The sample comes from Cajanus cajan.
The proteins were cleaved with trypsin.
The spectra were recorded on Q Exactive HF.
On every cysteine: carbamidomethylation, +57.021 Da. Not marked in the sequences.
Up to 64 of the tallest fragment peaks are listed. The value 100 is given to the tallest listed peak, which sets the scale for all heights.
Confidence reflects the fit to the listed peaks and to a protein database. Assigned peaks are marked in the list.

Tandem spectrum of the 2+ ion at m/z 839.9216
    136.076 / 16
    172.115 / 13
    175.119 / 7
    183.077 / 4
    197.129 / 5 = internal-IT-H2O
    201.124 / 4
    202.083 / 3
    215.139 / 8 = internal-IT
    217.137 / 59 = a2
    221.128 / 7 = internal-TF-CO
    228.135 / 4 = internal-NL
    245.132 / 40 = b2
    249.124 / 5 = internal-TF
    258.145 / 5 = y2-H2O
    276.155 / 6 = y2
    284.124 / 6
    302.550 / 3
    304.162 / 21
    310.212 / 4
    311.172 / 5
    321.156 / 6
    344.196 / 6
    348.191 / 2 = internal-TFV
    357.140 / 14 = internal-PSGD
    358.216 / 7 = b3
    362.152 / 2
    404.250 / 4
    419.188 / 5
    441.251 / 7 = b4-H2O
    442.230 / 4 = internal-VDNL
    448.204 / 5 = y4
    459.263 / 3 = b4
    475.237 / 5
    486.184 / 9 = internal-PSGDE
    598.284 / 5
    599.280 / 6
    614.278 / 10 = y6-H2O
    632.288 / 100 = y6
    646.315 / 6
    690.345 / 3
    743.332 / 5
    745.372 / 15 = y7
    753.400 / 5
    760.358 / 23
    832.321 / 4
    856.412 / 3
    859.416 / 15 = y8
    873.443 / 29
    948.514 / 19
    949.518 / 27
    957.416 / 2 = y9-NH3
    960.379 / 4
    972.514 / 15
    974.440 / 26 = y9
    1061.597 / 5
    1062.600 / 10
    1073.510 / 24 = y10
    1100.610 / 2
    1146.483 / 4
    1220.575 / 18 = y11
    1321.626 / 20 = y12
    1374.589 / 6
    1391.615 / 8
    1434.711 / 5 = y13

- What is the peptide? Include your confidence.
  MLITFVDNLPSGDEK
Estimated confidence: very high, 99%

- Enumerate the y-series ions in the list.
  y2, y4, y6, y7, y8, y9, y10, y11, y12 and y13.